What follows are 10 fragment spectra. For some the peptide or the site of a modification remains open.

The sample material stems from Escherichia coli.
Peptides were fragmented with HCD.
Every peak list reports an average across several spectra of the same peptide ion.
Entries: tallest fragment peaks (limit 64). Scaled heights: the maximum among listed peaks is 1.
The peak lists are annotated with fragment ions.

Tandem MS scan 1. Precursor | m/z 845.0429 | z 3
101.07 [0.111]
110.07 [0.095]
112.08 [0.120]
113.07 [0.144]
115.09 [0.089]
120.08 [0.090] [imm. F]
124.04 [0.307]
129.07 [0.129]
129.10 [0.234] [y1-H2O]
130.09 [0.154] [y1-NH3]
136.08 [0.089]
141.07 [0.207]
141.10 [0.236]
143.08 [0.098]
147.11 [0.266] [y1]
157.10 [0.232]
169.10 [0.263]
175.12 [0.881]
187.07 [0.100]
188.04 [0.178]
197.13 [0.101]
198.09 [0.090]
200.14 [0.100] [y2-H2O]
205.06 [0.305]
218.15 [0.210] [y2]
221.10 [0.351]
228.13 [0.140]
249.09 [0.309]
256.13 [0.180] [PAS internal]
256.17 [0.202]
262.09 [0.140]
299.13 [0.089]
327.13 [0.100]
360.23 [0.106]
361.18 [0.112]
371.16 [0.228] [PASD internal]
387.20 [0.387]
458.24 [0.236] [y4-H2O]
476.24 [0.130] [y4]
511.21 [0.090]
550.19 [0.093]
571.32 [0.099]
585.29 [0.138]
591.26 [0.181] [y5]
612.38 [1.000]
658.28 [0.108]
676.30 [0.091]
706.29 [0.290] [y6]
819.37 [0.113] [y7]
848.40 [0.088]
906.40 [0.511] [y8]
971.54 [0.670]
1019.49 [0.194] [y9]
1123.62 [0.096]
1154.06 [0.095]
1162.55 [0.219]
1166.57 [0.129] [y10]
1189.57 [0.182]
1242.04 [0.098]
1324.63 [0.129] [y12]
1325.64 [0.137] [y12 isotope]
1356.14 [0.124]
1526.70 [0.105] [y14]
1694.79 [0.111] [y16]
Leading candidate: LVM(+15.99)SC(+57.02)MTPASDGTFISIDDEEAK
Conf.: 60%
Not ruled out: LVMSC(+57.02)M(+15.99)TPASDGTFISIDDEEAK (35%)
The site of the modification is ambiguous.
Organism: Escherichia coli

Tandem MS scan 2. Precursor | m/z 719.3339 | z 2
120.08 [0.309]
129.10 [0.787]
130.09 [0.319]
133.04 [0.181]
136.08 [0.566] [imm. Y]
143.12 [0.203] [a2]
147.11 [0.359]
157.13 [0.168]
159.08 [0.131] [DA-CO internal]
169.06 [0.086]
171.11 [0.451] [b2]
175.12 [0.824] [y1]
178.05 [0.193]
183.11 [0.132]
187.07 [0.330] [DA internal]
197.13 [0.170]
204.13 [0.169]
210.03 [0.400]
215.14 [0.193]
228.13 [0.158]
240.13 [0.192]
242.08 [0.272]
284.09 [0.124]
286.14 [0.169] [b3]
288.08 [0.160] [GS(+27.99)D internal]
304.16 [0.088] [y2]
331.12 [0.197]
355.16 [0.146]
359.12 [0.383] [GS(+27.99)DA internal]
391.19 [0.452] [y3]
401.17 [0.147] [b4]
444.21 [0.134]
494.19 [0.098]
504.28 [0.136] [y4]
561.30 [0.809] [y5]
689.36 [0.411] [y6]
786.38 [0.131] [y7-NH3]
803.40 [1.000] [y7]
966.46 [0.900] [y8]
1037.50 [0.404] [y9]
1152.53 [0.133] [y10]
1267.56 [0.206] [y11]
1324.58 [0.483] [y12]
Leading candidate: IGS(+27.99)DAYNQGLSER
Conf.: 99%
Mods: formylation on S3
Molecular formula: C59H92N18O24
Backbone bonds with an ion: 12 of 12
Organism: Escherichia coli

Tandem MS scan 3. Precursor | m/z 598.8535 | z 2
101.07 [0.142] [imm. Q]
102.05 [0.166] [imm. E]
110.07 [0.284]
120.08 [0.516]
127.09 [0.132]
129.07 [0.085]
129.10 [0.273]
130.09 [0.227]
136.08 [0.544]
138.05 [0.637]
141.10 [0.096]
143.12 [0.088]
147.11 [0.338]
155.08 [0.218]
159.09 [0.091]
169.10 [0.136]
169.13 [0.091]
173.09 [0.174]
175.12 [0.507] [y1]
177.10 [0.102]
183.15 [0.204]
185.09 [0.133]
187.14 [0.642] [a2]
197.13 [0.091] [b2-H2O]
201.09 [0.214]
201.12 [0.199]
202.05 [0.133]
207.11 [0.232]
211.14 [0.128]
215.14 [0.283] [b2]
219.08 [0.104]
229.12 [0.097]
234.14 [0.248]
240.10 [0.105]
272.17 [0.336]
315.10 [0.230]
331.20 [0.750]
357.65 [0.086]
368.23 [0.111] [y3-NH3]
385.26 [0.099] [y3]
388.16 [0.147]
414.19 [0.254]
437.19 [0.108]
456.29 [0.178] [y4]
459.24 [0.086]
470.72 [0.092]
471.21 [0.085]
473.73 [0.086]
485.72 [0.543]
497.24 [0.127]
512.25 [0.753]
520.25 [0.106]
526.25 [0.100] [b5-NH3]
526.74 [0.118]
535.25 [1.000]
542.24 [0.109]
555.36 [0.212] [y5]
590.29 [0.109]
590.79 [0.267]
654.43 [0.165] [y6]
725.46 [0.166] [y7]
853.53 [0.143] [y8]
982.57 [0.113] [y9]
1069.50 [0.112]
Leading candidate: TLEQAVVAPLR
Conf.: 99%
Mods: none
Molecular formula: C53H93N15O16
Backbone bonds with an ion: 8 of 10
Organism: Escherichia coli

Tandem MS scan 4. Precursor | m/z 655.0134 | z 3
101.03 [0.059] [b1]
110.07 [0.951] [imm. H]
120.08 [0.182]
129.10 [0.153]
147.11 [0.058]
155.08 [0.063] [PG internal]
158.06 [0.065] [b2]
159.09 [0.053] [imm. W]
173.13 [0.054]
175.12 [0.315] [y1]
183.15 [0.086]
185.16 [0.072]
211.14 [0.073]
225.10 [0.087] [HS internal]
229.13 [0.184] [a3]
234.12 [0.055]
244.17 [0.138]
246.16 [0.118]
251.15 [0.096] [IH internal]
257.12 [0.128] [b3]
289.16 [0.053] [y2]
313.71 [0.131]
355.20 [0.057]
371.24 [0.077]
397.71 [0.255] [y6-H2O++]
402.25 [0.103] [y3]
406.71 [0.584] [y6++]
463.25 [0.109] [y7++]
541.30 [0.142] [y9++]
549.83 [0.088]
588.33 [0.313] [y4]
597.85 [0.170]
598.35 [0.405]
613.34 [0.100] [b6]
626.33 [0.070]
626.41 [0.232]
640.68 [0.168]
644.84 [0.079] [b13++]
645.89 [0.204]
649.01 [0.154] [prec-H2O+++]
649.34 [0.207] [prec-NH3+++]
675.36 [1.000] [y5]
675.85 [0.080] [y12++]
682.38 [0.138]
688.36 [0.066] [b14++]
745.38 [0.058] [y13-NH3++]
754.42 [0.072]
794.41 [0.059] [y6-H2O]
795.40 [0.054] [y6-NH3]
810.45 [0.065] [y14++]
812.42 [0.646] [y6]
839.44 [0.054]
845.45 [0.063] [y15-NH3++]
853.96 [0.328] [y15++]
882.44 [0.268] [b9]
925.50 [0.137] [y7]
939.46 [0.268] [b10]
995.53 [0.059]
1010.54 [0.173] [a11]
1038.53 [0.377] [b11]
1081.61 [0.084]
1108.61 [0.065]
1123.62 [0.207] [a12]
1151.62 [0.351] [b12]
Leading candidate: (+43.01)-GGVSLRPGDGVIHSWLNR
Conf.: 99%
Mods: carbamylation on the N-terminus
Molecular formula: C85H135N29O25
Backbone bonds with an ion: 14 of 17
Organism: Escherichia coli

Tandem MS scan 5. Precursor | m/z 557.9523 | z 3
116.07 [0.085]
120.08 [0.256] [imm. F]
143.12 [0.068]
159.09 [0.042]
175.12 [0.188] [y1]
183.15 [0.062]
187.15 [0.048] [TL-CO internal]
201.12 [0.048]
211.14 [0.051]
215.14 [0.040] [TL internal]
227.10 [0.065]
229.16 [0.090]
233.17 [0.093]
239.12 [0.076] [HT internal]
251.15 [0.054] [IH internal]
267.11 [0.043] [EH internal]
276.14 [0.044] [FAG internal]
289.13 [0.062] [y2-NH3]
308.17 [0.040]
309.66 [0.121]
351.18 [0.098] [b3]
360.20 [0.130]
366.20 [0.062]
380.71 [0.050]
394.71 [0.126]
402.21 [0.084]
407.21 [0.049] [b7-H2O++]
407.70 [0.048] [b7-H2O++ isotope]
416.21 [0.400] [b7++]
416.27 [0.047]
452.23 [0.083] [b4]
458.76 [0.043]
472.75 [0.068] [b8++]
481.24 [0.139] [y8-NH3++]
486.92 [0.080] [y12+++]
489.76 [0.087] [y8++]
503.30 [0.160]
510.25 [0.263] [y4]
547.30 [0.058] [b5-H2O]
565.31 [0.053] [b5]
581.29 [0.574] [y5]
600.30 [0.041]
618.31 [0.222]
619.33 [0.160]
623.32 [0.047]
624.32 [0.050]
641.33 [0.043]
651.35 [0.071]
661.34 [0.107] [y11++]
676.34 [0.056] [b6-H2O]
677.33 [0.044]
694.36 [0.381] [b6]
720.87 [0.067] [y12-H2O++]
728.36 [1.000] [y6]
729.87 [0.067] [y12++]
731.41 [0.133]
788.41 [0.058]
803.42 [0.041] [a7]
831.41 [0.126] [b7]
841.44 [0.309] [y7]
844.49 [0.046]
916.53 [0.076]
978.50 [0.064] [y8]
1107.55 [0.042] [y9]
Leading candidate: (+43.01)-GIHTLEHLFAGFMR
Conf.: 99%
Mods: carbamylation on the N-terminus
Molecular formula: C76H114N22O19S
Backbone bonds with an ion: 10 of 13
Organism: Escherichia coli

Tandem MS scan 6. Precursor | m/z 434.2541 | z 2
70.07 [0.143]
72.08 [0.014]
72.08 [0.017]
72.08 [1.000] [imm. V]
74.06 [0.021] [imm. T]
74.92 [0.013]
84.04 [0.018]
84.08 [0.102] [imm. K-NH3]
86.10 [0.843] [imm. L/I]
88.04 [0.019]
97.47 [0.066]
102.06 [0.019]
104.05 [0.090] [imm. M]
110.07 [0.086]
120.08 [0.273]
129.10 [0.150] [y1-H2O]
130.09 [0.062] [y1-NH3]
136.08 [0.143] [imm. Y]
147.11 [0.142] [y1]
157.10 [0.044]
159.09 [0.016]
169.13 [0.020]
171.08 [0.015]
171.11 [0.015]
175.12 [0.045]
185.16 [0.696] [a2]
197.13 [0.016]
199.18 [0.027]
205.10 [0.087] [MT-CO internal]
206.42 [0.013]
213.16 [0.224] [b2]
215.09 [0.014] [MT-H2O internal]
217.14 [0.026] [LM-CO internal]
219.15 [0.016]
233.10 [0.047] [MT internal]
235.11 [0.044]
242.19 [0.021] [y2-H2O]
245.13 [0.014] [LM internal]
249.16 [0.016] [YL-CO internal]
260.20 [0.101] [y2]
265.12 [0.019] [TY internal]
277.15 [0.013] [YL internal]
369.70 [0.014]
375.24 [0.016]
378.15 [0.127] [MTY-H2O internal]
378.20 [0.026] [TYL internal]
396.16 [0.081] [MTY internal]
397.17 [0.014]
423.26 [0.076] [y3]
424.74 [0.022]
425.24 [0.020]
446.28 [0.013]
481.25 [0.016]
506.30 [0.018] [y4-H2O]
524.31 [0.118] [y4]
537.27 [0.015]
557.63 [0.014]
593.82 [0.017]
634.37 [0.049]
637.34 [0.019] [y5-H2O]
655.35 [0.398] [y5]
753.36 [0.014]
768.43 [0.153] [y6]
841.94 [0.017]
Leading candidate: VLMTYLK
Conf.: 99%
Mods: none
Molecular formula: C41H70N8O10S
Backbone bonds with an ion: 6 of 6
Organism: Escherichia coli

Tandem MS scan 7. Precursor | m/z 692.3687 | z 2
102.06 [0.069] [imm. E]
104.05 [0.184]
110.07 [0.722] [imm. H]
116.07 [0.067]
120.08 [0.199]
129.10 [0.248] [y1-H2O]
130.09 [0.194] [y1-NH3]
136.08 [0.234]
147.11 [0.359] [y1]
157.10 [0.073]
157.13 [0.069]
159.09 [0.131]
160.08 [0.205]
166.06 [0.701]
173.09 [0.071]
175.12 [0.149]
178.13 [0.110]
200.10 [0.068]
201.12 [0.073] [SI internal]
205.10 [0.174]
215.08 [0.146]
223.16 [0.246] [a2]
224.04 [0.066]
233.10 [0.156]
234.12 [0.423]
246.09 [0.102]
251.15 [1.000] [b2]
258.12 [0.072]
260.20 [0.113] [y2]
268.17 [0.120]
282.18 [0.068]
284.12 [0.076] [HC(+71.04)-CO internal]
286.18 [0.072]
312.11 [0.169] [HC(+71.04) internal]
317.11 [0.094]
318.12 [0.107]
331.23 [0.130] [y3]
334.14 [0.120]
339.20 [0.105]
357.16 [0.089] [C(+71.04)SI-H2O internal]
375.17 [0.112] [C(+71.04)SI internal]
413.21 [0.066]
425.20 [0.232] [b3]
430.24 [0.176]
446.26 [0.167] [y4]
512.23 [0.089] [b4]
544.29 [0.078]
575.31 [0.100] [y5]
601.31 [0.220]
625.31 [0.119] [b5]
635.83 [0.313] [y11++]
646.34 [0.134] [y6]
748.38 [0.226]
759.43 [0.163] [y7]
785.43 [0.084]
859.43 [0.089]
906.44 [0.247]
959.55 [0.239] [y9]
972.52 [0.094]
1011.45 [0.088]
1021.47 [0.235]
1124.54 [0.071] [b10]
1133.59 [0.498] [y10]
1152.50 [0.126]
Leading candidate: IHC(+71.04)SILAEDAIK
Conf.: 99%
Mods: propionamide on C3
Molecular formula: C60H102N16O19S
Backbone bonds with an ion: 11 of 11
Organism: Escherichia coli

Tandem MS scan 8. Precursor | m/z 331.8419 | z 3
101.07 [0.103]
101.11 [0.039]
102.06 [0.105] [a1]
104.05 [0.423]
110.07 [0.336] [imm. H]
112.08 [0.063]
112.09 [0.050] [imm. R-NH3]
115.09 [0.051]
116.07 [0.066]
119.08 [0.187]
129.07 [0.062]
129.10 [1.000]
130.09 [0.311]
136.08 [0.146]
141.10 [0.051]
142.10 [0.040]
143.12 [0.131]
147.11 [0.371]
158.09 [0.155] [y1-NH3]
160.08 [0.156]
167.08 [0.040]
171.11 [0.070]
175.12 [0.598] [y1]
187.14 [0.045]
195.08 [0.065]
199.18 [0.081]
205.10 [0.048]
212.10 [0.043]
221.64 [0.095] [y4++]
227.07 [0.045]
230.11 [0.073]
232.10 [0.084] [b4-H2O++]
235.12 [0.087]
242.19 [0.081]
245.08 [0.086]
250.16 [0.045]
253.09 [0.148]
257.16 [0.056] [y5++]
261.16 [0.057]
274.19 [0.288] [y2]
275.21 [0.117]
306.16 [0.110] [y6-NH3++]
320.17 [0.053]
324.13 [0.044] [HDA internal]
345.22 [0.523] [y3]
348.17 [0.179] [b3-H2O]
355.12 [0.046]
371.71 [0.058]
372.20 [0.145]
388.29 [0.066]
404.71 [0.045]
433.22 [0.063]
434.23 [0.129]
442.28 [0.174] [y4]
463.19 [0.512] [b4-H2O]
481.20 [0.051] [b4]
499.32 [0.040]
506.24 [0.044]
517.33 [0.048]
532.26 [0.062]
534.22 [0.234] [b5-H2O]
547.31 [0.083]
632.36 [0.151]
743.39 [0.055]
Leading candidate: EVHDAPAVR
Conf.: 99%
Mods: none
Molecular formula: C42H68N14O14
Backbone bonds with an ion: 5 of 8
Organism: Escherichia coli

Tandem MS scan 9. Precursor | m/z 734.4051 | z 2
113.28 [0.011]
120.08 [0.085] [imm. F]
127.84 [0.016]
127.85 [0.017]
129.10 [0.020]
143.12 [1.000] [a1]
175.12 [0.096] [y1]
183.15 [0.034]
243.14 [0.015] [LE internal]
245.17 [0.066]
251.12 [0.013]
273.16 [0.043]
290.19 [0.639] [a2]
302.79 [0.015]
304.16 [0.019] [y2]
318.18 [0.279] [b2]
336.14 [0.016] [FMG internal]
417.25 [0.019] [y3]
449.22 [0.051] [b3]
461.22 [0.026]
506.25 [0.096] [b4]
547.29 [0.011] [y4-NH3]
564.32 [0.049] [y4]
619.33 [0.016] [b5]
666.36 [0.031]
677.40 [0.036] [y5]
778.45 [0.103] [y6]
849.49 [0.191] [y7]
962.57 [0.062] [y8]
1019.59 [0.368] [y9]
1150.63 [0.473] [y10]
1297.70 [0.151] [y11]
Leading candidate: (+57.02)-IFMGLATIFLER
Conf.: 99%
Mods: carbamidomethylation on the N-terminus
Molecular formula: C69H110N16O17S
Backbone bonds with an ion: 11 of 11
Organism: Escherichia coli

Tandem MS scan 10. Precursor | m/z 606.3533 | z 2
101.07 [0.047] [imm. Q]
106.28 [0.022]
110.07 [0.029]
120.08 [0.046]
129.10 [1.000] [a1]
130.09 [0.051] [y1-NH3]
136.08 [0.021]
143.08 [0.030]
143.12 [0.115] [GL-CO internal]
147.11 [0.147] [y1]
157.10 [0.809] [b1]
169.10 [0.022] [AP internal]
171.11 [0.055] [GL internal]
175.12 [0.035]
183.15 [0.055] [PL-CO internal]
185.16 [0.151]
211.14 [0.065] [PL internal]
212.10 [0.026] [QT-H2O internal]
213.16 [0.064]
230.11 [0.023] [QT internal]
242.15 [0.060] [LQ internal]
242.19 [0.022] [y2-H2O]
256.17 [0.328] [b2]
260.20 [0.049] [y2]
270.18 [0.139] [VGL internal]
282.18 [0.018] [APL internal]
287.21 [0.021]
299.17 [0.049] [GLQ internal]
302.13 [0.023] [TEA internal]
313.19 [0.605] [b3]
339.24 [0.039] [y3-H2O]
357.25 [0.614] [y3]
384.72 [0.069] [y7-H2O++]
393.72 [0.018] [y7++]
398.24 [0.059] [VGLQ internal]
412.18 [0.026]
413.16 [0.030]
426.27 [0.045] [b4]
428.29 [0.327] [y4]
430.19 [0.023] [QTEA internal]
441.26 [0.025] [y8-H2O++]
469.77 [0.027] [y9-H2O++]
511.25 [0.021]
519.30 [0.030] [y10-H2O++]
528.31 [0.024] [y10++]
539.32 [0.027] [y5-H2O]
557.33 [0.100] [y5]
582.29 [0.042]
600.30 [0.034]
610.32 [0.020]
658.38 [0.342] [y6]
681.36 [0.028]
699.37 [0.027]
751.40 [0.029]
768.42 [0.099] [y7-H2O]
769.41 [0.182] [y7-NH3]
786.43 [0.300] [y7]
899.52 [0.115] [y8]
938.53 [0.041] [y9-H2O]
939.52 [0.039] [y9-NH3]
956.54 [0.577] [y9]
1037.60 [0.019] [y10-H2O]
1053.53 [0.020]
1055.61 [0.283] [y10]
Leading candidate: (+43.01)-IVGLQTEAPLK
Conf.: 99%
Mods: carbamylation on the N-terminus
Molecular formula: C54H94N14O17
Backbone bonds with an ion: 10 of 10
Organism: Escherichia coli